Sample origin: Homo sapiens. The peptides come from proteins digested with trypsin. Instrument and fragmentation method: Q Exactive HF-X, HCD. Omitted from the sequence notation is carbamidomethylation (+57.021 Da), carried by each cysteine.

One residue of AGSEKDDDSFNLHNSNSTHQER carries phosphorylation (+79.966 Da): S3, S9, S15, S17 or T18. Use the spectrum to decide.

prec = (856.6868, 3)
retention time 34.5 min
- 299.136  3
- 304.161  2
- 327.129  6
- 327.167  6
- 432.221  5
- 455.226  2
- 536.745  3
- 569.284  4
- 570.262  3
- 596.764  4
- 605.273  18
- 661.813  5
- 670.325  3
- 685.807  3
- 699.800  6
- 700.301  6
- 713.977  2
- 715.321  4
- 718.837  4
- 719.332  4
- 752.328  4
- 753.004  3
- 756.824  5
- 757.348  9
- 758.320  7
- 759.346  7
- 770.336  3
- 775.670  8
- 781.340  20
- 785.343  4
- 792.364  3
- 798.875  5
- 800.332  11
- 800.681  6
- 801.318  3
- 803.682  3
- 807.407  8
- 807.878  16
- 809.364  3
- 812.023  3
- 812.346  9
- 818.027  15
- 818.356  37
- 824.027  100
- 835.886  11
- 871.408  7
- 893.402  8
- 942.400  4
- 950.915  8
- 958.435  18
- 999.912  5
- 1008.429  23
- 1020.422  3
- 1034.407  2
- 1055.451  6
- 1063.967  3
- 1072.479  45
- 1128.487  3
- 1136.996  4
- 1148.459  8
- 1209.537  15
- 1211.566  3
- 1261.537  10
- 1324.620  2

S3 is the site: AGS[Phospho]EKDDDSFNLHNSNSTHQER. Localization to S3 is in line with y14^2 at 835.886, y15^2 at 893.402 and y17^2 at 1008.429; localization to S9 is not. y10^2 at 605.273, y17^2 at 1008.429 and y9 at 1072.479 can be matched with the modification on S3, but not with it on S15. Supporting ion data: y10^2 at 605.273, y17^2 at 1008.429 and y9 at 1072.479. Fit: S3, not S17.

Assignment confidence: firm, 99%
Assigned peaks: {"304.161": "y2", "432.221": "y3", "569.284": "y4", "670.325": "y5", "871.408": "y7", "958.435": "y8", "1072.479": "y9", "536.745": "y9^2", "1209.537": "y10", "605.273": "y10^2", "661.813": "y11^2", "718.837": "y12^2", "792.364": "y13^2", "835.886": "y14^2", "893.402": "y15^2", "950.915": "y16^2", "1008.429": "y17^2", "1136.996": "y19^2", "1055.451": "y9-17", "596.764": "y10-17^2", "942.400": "y16-17^2", "999.912": "y17-17^2", "1063.967": "y18-17^2", "1128.487": "y19-17^2", "327.129": "b4-98", "455.226": "b5-98", "1034.407": "b10-98", "1148.459": "b11-98", "1261.537": "b12-98", "699.800": "b13-98^2", "756.824": "b14-98^2", "800.332": "b15-98^2", "824.027": "precursor-98^3", "700.301": "b13-98^2 13C", "719.332": "y12^2 13C"}